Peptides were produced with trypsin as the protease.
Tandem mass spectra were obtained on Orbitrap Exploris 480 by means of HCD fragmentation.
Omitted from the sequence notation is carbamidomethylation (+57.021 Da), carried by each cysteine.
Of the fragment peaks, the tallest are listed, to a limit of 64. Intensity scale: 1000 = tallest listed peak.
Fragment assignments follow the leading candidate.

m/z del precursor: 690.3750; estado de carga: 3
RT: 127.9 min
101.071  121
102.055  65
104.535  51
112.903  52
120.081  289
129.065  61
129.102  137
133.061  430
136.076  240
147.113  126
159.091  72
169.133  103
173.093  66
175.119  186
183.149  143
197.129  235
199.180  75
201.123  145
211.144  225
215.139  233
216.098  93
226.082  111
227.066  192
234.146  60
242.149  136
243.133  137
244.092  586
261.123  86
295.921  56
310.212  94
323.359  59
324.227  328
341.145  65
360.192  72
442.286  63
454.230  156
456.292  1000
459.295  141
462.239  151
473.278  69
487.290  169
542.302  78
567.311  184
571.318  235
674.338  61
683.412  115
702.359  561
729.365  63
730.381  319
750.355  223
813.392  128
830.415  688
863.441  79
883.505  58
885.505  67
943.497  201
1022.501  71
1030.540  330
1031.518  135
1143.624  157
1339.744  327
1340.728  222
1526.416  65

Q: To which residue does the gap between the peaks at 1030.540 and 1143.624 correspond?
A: The distance between the peaks is 113.084, which fits the residue mass of leucine or isoleucine (L/I), 113.084.

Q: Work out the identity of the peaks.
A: y4+ at 456.29, y7+ at 830.42, b2+ at 244.09, y6+ at 702.36, y9+ at 1030.54, internal-PLL at 324.23, y12+ at 1339.74, b6+ at 730.38, imm. Y at 136.08, internal-PV at 197.13, y5+ at 571.32, internal-PL at 211.14, y8+ at 943.50, b2-NH3+ at 227.07, y1+ at 175.12, b5+ at 567.31, internal-PLLY at 487.29, y10+ at 1143.62, b4+ at 454.23, internal-LS at 201.12, internal-PL-CO at 183.15, internal-LQ at 242.15, y7-NH3+ at 813.39, imm. Q at 101.07, internal-PLLYPV at 683.41, b2-H2O+ at 226.08, internal-PV-CO at 169.13, internal-PVL at 310.21, a2+ at 216.10, internal-YP at 261.12, internal-YPV at 360.19, internal-LYPV at 473.28, b3+ at 341.15

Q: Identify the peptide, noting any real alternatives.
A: DQPLLYPVLSLQMDPALR (0.99)